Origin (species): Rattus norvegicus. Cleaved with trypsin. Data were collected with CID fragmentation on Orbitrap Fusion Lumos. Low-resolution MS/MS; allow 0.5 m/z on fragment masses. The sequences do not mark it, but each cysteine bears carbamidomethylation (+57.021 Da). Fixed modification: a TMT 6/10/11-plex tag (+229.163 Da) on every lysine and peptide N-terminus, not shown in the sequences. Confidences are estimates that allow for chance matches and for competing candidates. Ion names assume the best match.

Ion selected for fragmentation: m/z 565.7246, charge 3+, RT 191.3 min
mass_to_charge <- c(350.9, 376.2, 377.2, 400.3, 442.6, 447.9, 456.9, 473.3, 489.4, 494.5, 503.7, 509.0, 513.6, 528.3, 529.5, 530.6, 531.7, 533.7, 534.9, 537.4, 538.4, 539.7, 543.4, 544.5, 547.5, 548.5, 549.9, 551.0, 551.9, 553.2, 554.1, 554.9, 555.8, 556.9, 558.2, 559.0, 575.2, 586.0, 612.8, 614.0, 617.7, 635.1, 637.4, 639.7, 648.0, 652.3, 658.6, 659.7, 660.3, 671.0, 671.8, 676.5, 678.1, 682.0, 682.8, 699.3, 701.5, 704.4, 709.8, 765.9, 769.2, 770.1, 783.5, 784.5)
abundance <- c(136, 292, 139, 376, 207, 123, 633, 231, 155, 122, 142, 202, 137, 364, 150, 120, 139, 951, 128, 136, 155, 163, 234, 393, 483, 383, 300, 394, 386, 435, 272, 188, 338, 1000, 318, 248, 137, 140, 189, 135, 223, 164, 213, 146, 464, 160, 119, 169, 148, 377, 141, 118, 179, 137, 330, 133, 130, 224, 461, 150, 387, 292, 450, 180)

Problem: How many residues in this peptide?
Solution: Number of residues: 11.

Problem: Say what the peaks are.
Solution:
| m/z | ion |
|---|---|
| 400.3 | b3^2 |
| 456.9 | b4^2 |
| 555.8 | b6^2 |
| 648.0 | b8^2 |
| 704.4 | b9^2 |
| 783.5 | y7 |
| 784.5 | y7+i |

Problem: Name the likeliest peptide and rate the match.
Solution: IKVIPTLALLR (95%)

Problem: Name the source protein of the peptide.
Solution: Thioredoxin domain-containing protein 9 (Txndc9, Q8K581), residues 140 to 150.

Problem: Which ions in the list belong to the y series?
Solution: y7.